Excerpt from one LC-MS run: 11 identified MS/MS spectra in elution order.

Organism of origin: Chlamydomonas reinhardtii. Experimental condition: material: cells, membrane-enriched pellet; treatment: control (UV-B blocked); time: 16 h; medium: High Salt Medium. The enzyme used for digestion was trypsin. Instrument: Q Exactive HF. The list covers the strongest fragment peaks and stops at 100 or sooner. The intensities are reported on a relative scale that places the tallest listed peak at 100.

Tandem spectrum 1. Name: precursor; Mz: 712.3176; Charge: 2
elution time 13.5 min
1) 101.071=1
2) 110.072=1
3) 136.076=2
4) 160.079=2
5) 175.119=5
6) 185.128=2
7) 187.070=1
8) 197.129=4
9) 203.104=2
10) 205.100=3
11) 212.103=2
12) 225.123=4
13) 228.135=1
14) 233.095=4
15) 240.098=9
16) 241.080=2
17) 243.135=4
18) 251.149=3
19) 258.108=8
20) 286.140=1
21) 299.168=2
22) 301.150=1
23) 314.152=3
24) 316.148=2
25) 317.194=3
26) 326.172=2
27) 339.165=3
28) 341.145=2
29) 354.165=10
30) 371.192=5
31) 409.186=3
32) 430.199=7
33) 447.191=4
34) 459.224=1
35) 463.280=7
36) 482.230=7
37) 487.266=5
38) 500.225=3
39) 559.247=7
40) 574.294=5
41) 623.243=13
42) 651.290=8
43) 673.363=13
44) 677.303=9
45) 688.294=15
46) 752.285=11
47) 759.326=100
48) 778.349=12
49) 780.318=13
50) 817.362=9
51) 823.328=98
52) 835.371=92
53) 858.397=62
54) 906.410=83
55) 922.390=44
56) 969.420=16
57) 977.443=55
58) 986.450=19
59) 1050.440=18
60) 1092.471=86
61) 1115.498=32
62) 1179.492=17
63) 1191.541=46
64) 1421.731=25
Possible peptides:
1) MTVDAAGTC[+57.0215]AEAAR (0.99)
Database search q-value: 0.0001
Taxon: Chlamydomonas reinhardtii
Interpreted peaks: y1 at 175.119, y3 at 317.194, y6 at 677.303, y7 at 778.349, y8 at 835.371, y9 at 906.410, y10 at 977.443, y11 at 1092.471, y12 at 1191.541, b2 at 233.095, b4 at 447.191, y8-H2O at 817.362, y8-H2O^2+ at 409.186, b3-H2O at 314.152, a2 at 205.100, int DA at 187.070, int DAA at 258.108, int VDA at 286.140, int AAGT at 301.150, int TVD at 316.148
Probably co-isolated: ELEQVAEEM[+15.9949]DGR/2 at m/z 711.31, with b2 at 243.135, y5 at 623.243, y6 at 752.285, y7 at 823.328, y8 at 922.390, y10 at 1179.492

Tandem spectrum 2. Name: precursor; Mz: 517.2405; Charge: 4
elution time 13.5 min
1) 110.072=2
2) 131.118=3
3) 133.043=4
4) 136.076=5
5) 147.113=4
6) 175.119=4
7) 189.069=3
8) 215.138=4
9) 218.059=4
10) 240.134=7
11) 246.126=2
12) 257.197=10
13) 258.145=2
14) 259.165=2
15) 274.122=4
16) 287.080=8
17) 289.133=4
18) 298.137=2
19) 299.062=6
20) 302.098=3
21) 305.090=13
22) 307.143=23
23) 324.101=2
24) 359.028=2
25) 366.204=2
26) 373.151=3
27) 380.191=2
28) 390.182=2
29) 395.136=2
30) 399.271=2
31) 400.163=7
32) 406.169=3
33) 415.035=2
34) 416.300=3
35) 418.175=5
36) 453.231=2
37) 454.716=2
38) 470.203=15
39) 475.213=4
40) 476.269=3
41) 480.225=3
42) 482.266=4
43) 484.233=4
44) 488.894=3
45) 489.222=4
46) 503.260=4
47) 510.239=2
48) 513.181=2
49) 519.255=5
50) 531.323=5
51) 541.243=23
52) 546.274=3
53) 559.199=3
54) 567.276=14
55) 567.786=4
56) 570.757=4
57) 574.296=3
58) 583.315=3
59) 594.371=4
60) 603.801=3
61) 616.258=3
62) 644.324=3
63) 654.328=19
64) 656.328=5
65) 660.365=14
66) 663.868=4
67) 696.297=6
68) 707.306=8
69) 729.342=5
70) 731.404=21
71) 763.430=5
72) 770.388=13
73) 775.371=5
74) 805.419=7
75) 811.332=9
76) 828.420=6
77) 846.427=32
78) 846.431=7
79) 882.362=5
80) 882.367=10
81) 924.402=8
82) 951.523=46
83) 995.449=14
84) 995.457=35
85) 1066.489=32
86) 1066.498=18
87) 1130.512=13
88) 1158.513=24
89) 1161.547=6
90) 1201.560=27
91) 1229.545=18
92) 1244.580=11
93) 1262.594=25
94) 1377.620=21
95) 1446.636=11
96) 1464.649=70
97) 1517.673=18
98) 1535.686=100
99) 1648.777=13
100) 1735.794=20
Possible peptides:
1) IC[+57.0215]GSIASDEGRHEIAYC[+57.0215]K (0.99)
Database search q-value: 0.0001
Taxon: Chlamydomonas reinhardtii
Interpreted peaks: y1 at 147.113, y2 at 307.143, y3 at 470.203, y4 at 541.243, y5 at 654.328, y9^2+ at 567.276, y10 at 1262.594, y11 at 1377.620, y12 at 1464.649, y12^3+ at 488.894, y13 at 1535.686, y14 at 1648.777, y15 at 1735.794, b2 at 274.122, b4 at 418.175, y2-H2O at 289.133, y10-H2O at 1244.580, y12-H2O at 1446.636, y13-H2O at 1517.673, b4-H2O at 400.163, a2 at 246.126, a4 at 390.182, int C[+57.0215]G at 218.059, int GSI-H2O at 240.134, int GSI at 258.145, int C[+57.0215]GS-H2O at 287.080, int DEG at 302.098, int C[+57.0215]GS at 305.090, int YC[+57.0215] at 324.101, int HEI at 380.191, int AYC[+57.0215] at 395.136, immonium H at 110.072, immonium C(cam) at 133.043, immonium Y at 136.076

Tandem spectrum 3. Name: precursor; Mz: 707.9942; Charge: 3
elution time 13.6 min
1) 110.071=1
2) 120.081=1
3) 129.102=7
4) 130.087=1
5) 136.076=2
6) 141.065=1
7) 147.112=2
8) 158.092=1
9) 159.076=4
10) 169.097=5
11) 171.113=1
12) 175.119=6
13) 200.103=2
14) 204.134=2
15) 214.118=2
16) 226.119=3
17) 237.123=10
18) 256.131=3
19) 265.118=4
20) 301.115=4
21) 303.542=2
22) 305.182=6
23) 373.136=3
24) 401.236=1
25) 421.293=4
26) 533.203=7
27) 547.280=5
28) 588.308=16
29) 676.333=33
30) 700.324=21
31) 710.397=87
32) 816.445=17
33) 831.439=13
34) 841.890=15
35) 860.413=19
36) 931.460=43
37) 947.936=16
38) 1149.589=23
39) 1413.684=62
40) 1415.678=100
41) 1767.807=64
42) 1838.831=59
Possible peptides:
1) DAPASSSSSSADKAGTNPWTGK (0.90)
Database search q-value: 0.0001
Taxon: Chlamydomonas reinhardtii
Interpreted peaks: y1 at 147.112, y2 at 204.134, y3 at 305.182, y5 at 588.308, y8 at 860.413, y9 at 931.460, y18 at 1767.807, y19 at 1838.831, y1-H2O at 129.102, y1-NH3 at 130.087, a2 at 159.076, a3 at 256.131

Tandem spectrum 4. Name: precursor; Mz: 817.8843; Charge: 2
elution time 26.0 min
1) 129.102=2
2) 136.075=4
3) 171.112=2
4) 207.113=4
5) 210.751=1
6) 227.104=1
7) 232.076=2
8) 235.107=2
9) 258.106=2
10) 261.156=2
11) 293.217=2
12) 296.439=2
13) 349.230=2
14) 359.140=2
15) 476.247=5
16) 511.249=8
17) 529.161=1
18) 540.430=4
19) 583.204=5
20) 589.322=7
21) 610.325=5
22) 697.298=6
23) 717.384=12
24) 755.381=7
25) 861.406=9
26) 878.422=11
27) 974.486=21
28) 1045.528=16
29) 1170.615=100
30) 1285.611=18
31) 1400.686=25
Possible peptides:
1) YADDPENLQLETAR (0.90)
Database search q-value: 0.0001
Taxon: Chlamydomonas reinhardtii
Interpreted peaks: y4 at 476.247, y5 at 589.322, y6 at 717.384, y10 at 1170.615, y12 at 1400.686, b2 at 235.107, a2 at 207.113, int PE at 227.104, immonium Y at 136.075

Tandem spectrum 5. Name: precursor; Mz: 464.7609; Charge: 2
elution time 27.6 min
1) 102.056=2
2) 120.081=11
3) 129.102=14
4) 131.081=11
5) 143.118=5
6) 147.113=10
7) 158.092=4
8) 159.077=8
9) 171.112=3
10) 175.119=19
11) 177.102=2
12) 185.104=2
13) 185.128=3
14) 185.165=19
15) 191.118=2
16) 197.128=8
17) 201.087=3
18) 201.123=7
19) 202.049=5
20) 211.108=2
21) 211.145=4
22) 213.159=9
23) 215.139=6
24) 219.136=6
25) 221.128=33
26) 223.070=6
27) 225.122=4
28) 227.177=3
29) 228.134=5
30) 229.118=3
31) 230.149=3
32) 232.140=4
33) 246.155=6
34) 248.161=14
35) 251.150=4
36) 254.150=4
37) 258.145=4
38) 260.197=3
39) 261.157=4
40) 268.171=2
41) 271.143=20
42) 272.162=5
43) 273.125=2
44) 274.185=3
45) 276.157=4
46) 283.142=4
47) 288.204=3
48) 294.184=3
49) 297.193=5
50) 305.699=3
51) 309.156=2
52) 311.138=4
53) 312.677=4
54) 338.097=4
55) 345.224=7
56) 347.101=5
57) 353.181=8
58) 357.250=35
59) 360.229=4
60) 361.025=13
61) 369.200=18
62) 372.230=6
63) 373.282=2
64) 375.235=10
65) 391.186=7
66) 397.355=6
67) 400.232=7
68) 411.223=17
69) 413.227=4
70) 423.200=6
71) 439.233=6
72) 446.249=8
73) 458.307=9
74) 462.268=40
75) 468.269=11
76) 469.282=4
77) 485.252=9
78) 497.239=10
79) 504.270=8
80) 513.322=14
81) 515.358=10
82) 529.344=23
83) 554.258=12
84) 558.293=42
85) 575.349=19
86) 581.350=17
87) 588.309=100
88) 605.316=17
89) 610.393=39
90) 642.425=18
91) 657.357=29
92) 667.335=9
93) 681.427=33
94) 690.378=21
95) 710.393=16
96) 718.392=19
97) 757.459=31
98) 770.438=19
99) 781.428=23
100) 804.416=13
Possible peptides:
1) SALVFYTK (0.99)
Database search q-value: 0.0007
Interpreted peaks: y1 at 147.113, y2 at 248.161, y3 at 411.223, y4 at 558.293, y5 at 657.357, y6 at 770.438, b2 at 159.077, b3 at 272.162, y1-H2O at 129.102, y2-H2O at 230.149, b3-H2O at 254.150, a2 at 131.081, immonium F at 120.081

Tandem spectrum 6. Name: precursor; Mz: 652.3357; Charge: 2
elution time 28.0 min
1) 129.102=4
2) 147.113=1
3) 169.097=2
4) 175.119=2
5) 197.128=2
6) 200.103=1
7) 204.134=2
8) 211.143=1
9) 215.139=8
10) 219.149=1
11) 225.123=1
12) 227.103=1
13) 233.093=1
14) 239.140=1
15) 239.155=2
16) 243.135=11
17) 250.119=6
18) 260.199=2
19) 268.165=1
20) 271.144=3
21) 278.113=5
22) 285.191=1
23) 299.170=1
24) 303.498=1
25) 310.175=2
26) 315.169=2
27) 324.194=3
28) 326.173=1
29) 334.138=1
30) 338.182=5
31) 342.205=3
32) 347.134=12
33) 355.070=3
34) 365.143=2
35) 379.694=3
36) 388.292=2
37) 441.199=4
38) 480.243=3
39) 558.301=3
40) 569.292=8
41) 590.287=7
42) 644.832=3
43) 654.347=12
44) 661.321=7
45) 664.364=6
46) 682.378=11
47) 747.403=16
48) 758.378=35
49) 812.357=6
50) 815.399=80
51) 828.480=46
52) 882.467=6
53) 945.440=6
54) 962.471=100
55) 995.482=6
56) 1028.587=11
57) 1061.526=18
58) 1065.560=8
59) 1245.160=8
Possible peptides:
1) ELVFGPASSSGPR (0.99)
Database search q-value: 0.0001
Taxon: Chlamydomonas reinhardtii
Interpreted peaks: y1 at 175.119, y6 at 590.287, y7 at 661.321, y8 at 758.378, y8^2+ at 379.694, y9 at 815.399, y10 at 962.471, y11 at 1061.526, b2 at 243.135, b3 at 342.205, y10-NH3 at 945.440, b2-H2O at 225.123, b3-H2O at 324.194, a2 at 215.139, int PA at 169.097

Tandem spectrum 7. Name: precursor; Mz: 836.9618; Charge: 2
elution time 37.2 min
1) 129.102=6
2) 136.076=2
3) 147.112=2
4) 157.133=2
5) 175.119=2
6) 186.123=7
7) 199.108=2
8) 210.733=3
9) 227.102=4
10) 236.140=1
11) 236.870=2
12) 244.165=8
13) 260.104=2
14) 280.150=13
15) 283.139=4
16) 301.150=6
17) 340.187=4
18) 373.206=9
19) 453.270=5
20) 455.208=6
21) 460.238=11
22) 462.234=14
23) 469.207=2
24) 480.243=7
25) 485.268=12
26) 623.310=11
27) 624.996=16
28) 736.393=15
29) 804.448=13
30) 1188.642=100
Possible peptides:
1) ALGKDPEIILYSPEK (0.90)
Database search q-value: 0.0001
Interpreted peaks: y1 at 147.112, y3 at 373.206, y4 at 460.238, y5 at 623.310, y6 at 736.393, y10 at 1188.642, b5 at 485.268, y1-H2O at 129.102, a2 at 157.133, int GK at 186.123, int PE-CO at 199.108, int PE at 227.102, int GKD at 301.150, int PEI at 340.187, int PEII at 453.270, immonium Y at 136.076

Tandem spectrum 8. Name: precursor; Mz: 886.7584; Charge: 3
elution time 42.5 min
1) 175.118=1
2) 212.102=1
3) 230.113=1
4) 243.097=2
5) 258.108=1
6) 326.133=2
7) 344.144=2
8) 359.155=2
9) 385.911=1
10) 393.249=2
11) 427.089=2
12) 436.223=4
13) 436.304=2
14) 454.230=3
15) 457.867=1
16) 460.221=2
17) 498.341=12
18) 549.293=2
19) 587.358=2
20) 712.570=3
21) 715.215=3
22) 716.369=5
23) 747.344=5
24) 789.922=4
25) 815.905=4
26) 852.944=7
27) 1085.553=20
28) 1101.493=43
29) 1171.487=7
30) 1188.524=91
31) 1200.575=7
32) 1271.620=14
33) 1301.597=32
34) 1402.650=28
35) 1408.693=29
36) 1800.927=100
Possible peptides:
1) [+42.0106]-AETQEEQPPVVHADGAAGDTDLPLR (0.90)
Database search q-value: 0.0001
Taxon: Chlamydomonas reinhardtii
Interpreted peaks: y1 at 175.118, y4 at 498.341, y11 at 1085.553, y12 at 1200.575, y13 at 1271.620, y14 at 1408.693, y18 at 1800.927, b2 at 243.097, b3 at 344.144, b3-H2O at 326.133, int TQ-H2O at 212.102, int TQ at 230.113, int QE at 258.108, int ETQ at 359.155, int PPVV at 393.249
Probably co-isolated: ELQTISPQEAAEWDR/2 at m/z 886.92, with y6 at 747.344, y9 at 1101.493, y10 at 1188.524, y12 at 1402.650

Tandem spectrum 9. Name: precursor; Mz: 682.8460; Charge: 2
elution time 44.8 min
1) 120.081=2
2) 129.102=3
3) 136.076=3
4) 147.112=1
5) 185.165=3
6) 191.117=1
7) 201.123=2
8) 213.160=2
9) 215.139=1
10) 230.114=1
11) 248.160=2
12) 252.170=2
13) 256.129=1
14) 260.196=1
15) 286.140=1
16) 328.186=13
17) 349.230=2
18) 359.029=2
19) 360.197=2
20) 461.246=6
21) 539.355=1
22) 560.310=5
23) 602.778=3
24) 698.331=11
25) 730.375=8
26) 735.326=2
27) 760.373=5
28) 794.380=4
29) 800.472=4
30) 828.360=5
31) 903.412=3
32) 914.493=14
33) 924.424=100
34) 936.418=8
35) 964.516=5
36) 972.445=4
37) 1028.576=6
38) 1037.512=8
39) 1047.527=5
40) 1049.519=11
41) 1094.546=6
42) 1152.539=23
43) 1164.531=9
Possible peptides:
1) LVDIPEMGYTAR (0.90)
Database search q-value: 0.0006
Interpreted peaks: y6 at 698.331, y8 at 924.424, y9 at 1037.512, y10 at 1152.539, b2 at 213.160, b3 at 328.186, a2 at 185.165, immonium Y at 136.076

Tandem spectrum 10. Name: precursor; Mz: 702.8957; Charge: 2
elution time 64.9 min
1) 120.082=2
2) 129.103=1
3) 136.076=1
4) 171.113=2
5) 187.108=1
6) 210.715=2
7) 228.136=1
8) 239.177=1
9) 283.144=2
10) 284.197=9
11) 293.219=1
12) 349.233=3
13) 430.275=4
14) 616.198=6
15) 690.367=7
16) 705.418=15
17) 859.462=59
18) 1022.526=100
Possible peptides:
1) GLLVYGLSGDLAAR (0.90)
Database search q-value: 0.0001
Taxon: Chlamydomonas reinhardtii
Interpreted peaks: y4 at 430.275, y9 at 859.462, y10 at 1022.526, b2 at 171.113, b3 at 284.197, immonium Y at 136.076

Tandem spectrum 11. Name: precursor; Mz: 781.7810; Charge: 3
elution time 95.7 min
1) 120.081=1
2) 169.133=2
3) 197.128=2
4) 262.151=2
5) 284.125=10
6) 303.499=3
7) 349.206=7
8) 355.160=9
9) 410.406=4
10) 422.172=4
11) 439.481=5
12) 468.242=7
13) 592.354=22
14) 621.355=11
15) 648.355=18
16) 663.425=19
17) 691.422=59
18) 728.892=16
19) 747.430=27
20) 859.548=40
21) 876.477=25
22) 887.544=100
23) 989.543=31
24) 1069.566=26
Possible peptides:
1) RAPAPVVPVPADALLEVAEVTTK (0.90)
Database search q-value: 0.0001
Taxon: Chlamydomonas reinhardtii
Interpreted peaks: y3 at 349.206, y6 at 648.355, y7 at 747.430, y8 at 876.477, y9 at 989.543, y14^2+ at 728.892, b6 at 592.354, b7 at 691.422, b9 at 887.544, b13^2+ at 621.355, a7 at 663.425, a9 at 859.548, int PV-CO at 169.133, int PV at 197.128, int PAD at 284.125, int PADA at 355.160, int PADAL at 468.242